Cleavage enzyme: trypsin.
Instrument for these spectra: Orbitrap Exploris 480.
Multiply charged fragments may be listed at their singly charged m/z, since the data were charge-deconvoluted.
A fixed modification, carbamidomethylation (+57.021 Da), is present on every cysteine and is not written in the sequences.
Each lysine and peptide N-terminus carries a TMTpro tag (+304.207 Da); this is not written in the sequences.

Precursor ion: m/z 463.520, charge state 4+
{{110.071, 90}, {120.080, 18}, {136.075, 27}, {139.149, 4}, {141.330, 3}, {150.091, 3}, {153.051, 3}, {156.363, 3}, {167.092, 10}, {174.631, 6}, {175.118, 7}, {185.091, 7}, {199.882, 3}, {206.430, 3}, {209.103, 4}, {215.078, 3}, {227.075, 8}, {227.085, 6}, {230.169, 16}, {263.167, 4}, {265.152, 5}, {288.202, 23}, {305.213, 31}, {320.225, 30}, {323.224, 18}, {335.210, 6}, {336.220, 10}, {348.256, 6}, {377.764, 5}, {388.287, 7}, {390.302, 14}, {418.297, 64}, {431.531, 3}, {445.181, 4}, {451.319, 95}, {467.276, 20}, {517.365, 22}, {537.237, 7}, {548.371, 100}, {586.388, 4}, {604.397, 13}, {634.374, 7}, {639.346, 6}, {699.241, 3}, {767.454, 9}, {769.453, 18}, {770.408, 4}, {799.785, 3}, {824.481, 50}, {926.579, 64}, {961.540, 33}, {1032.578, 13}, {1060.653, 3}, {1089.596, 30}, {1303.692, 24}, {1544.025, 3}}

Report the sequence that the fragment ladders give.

The neutral mass is 1850.051 Da for the 4+ precursor at m/z 463.520.

b series | from N-terminus | start H+ (1.007):
b1 418.297: +417.290 = L/I with the terminal +304.21
b2 517.365: +99.068 = V
b3 604.397: +87.032 = S
b4 767.454: +163.057 = Y
b5 824.481: +57.027 = G
b6 961.540: +137.059 = H
b7 1032.578: +71.038 = A
b8 1089.596: +57.018 = G
b10 1303.692: +214.096 = perhaps D + V (order unknown)
Subtract the last b ion from the whole peptide (MH+, less water): 529.36 = perhaps K(+304.21) + P (order unknown)

Together the steps give LVSYGHAG[214.096][529.36], with each open stretch written as its mass. L = Leu or Ile.

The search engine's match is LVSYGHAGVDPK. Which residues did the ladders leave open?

VD weighs 214.095, for the gap of 214.096.
PK(tmtpro) weighs 529.355, for the gap of 529.36.
Its calculated mass is 1850.055 Da, and the precursor gives 1850.051.

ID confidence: firm, 99%
Peaks accounted for: 110.071 (imm. H), 136.075 (imm. Y), 209.103 (int HA), 305.213 (cleaved tag), 390.302 (a1), 418.297 (b1), 445.181 (int SYGH), 451.319 (y1), 517.365 (b2), 548.371 (y2), 586.388 (b3-H2O), 604.397 (b3), 767.454 (b4), 824.481 (b5), 961.540 (b6), 1032.578 (b7), 1089.596 (b8), 1303.692 (b10)